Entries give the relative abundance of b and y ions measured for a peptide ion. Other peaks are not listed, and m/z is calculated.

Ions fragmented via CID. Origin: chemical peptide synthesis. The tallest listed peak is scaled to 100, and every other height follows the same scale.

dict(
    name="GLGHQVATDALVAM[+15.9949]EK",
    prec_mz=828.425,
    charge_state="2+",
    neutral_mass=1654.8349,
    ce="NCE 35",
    ions=[(276.155, 2, "y2"), (365.193, 14, "b4"), (423.191, 8, "y3"), (440.220, 1, "b9^2+"), (493.252, 22, "b5"), (494.228, 32, "y4"), (497.250, 1, "y9^2+"), (532.280, 1, "b11^2+"), (581.814, 1, "b12^2+"), (582.302, 1, "y11^2+"), (592.320, 50, "b6"), (593.296, 28, "y5"), (617.333, 2, "b13^2+"), (646.332, 4, "y12^2+"), (663.357, 23, "b7"), (706.380, 11, "y6"), (714.861, 30, "y13^2+"), (743.372, 19, "y14^2+"), (755.372, 3, "b15^2+"), (764.405, 15, "b8"), (777.417, 32, "y7"), (799.914, 7, "y15^2+"), (879.432, 25, "b9"), (892.444, 17, "y8"), (950.469, 11, "b10"), (993.492, 37, "y9"), (1063.553, 22, "b11"), (1064.529, 100, "y10"), (1162.621, 46, "b12"), (1163.598, 76, "y11"), (1233.659, 16, "b13"), (1291.656, 29, "y12"), (1380.694, 5, "b14"), (1428.715, 2, "y13"), (1485.737, 1, "y14"), (1509.737, 5, "b15")]
)

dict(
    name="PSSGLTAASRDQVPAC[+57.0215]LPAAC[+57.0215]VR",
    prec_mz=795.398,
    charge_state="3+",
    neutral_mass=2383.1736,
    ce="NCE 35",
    ions=[(253.131, 1, "y4^2+"), (272.124, 1, "b3"), (274.187, 1, "y2"), (329.146, 8, "b4"), (337.176, 5, "y6^2+"), (434.218, 2, "y3"), (442.230, 16, "b5"), (464.746, 3, "b10^2+"), (473.733, 1, "y8^2+"), (505.255, 4, "y4"), (509.252, 1, "y9^2+"), (522.259, 4, "b11^2+"), (543.277, 4, "b6"), (557.778, 100, "y10^2+"), (576.292, 5, "y5"), (586.289, 34, "b12^2+"), (607.313, 8, "y11^2+"), (614.314, 5, "b7"), (635.823, 77, "b13^2+"), (671.342, 4, "y12^2+"), (673.345, 100, "y6"), (684.349, 7, "b14^2+"), (685.352, 8, "b8"), (719.868, 15, "b15^2+"), (772.384, 5, "b9"), (786.429, 23, "y7"), (806.906, 4, "y14^2+"), (850.422, 16, "y15^2+"), (856.425, 48, "b17^2+"), (885.941, 25, "y16^2+"), (904.952, 3, "b18^2+"), (921.459, 31, "y17^2+"), (928.485, 5, "b10"), (940.470, 4, "b19^2+"), (946.460, 16, "y8"), (971.983, 53, "y18^2+"), (975.989, 3, "b20^2+"), (1017.497, 6, "y9"), (1028.525, 7, "y19^2+"), (1043.512, 4, "b11"), (1056.004, 2, "b21^2+"), (1057.036, 7, "y20^2+"), (1100.552, 23, "y21^2+"), (1105.538, 2, "b22^2+"), (1114.550, 90, "y10"), (1144.068, 11, "y22^2+"), (1171.570, 5, "b12"), (1213.618, 3, "y11"), (1270.639, 60, "b13"), (1341.677, 2, "y12"), (1367.691, 1, "b14"), (1438.729, 1, "b15"), (1456.703, 1, "y13"), (1598.759, 1, "b16"), (1711.843, 1, "b17")]
)

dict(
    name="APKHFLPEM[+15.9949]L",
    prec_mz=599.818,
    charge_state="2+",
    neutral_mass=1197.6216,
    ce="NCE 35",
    ions=[(169.097, 1, "b2"), (279.137, 13, "y2"), (297.192, 3, "b3"), (396.232, 1, "b7^2+"), (408.180, 1, "y3"), (434.251, 1, "b4"), (460.753, 1, "b8^2+"), (505.233, 100, "y4"), (515.773, 5, "y8^2+"), (534.271, 44, "b9^2+"), (564.299, 11, "y9^2+"), (581.319, 22, "b5"), (618.317, 14, "y5"), (694.404, 94, "b6"), (765.385, 3, "y6"), (791.456, 2, "b7"), (902.444, 8, "y7"), (920.499, 7, "b8"), (1030.539, 2, "y8"), (1067.534, 1, "b9")]
)

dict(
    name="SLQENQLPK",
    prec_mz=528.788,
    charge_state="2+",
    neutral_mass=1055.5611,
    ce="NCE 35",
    ions=[(201.123, 9, "b2"), (243.158, 1, "y4^2+"), (244.166, 46, "y2"), (300.179, 1, "y5^2+"), (329.182, 5, "b3"), (357.250, 15, "y3"), (428.730, 100, "y7^2+"), (458.225, 5, "b4"), (485.272, 8, "y8^2+"), (485.308, 8, "y4"), (572.267, 2, "b5"), (599.351, 14, "y5"), (700.326, 6, "b6"), (728.394, 33, "y6"), (813.410, 35, "b7"), (856.452, 33, "y7"), (910.463, 2, "b8"), (969.536, 1, "y8")]
)